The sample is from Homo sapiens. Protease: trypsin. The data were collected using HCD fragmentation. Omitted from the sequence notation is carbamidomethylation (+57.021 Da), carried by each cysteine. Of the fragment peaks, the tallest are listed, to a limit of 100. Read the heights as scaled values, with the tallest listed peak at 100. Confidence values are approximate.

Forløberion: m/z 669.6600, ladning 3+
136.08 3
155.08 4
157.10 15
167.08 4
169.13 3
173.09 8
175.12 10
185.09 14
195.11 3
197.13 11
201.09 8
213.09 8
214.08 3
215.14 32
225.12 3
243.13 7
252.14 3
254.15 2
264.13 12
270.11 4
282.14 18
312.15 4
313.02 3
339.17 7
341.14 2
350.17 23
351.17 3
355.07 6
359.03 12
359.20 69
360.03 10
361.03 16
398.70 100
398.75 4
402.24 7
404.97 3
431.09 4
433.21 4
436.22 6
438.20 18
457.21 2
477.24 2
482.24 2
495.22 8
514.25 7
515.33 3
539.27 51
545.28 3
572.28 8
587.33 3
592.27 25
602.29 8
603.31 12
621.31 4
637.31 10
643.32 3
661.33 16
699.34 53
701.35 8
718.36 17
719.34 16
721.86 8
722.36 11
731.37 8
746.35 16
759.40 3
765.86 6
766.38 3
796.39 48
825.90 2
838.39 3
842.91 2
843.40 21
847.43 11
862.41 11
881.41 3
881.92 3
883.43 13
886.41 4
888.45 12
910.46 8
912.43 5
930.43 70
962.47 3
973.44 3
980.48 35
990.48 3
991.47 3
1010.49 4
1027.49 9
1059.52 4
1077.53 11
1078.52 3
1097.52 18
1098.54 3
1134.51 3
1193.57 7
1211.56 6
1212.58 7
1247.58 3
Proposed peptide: SPPGPPGAGPDPPSPPGADPSR, 98%
Formula: C87H131N25O30
Calculated monoisotopic mass: 2005.9494 Da
Mass error: +4.4 ppm
Protein's organism: Homo sapiens
Neutral mass: 2005.958 Da
Fragment assignments:
| m/z | ion |
|---|---|
| 175.12 | y1 +R |
| 359.20 | y3 +PS |
| 602.29 | y6 +GAD |
| 699.34 | y7 +P |
| 350.17 | y7++ |
| 796.39 | y8 +P |
| 398.70 | y8++ |
| 883.43 | y9 +S |
| 980.48 | y10 +P |
| 1077.53 | y11 +P |
| 539.27 | y11++ |
| 185.09 | b2 +SP |
| 282.14 | b3 +P |
| 339.17 | b4 +G |
| 436.22 | b5 +P |
| 661.33 | b8 +PGA |
| 718.36 | b9 +G |
| 930.43 | b11 +PD |
| 1027.49 | b12 +P |
| 457.21 | y4-NH3 |
| 433.21 | y9-H2O++ |
| 962.47 | y10-H2O |
| 1059.52 | y11-H2O |
| 825.90 | y18-H2O++ |
| 167.08 | b2-H2O |
| 264.13 | b3-H2O |
| 572.28 | b7-H2O |
| 643.32 | b8-H2O |
| 912.43 | b11-H2O |
| 1193.57 | b14-H2O |
| 157.10 | a2 |
| 254.15 | a3 |
| 155.08 | int. PG |
| 195.11 | int. PP |
| 213.09 | int. PD |
| 252.14 | int. PPG |
| 270.11 | int. GPD |
| 341.14 | int. AGPD |
| 438.20 | int. PPGAD |
| 477.24 | int. PGPPGA |
| 495.22 | int. PGAGPD |